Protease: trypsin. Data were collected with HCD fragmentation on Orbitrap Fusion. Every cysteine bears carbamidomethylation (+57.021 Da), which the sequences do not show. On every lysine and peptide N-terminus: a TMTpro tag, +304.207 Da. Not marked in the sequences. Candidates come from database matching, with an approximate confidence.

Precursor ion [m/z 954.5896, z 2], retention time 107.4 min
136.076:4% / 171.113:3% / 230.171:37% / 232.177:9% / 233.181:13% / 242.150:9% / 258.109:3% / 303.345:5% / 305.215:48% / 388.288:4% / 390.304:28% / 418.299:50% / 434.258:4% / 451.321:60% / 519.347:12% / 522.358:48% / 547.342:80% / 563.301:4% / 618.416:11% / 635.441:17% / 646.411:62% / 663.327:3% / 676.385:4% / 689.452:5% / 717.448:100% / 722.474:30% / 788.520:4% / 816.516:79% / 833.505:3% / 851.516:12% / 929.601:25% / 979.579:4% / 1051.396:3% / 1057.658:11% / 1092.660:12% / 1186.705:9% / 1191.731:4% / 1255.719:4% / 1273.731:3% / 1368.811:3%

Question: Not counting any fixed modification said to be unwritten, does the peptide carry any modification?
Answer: No.

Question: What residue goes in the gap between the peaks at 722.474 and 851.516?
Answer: The distance between the peaks is 129.042, which fits the residue mass of glutamate (E), 129.043.

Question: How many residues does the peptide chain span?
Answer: Length: 12 residues.

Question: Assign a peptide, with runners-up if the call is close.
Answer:
* LEVAVLQESIAK | firm

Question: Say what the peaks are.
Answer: b4 at 717.448; b2 at 547.342; b5 at 816.516; b3 at 646.411; y1 at 451.321; b1 at 418.299; intact tag at 305.215; y2 at 522.358; y4 at 722.474; a1 at 390.304; b6 at 929.601; y3 at 635.441; y5 at 851.516; a2 at 519.347; y7 at 1092.660; b7 at 1057.658; a3 at 618.416; b8 at 1186.705; internal LQ at 242.150; a4 at 689.452; a5 at 788.520; b9-H2O at 1255.719; y8 at 1191.731; y6 at 979.579; b9 at 1273.731; b10-H2O at 1368.811; internal QE at 258.109; y5-H2O at 833.505; internal VA at 171.113

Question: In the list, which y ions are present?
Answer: y1, y2, y3, y4, y5, y6, y7 and y8.